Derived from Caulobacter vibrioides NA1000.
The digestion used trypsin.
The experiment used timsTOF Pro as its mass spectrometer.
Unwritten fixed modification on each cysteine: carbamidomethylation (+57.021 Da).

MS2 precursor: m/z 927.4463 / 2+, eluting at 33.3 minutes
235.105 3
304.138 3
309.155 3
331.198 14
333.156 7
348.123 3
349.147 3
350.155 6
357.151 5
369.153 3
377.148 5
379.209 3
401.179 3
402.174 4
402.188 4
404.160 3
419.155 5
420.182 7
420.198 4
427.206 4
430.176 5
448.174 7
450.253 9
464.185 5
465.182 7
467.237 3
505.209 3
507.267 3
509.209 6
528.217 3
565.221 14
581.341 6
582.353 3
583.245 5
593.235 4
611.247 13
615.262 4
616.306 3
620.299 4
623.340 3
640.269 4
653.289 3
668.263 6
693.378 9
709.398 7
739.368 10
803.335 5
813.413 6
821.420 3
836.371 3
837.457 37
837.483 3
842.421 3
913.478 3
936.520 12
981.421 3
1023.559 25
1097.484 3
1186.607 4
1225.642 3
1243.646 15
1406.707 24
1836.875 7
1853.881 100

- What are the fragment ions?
  331.198 = y3, 581.341 = y5, 709.398 = y6, 837.457 = y8, 936.520 = y9, 1023.559 = y10, 1186.607 = y11, 1243.646 = y12, 1406.707 = y13, 739.368 = y14^2, 377.148 = b4, 448.174 = b5, 611.247 = b6, 668.263 = b7, 450.253 = y4-H2O, 1225.642 = y12-H2O, 430.176 = b5-H2O, 593.235 = b6-H2O, 640.269 = a7, 1853.881 = prec, 235.105 = int. AY, 379.209 = int. QLH

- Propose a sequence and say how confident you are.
    GDGFAYGYSVGAQLHPSK, probability 0.99

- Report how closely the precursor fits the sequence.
  The calculated m/z comes out at 927.4445, for an error of +2.0 ppm.

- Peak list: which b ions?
  b4, b5, b6 and b7.

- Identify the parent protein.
  Long-chain fatty acid transport protein (CCNA_02179, A0A0H3CA13), residues 213 to 230.

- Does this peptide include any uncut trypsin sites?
  Count: 0.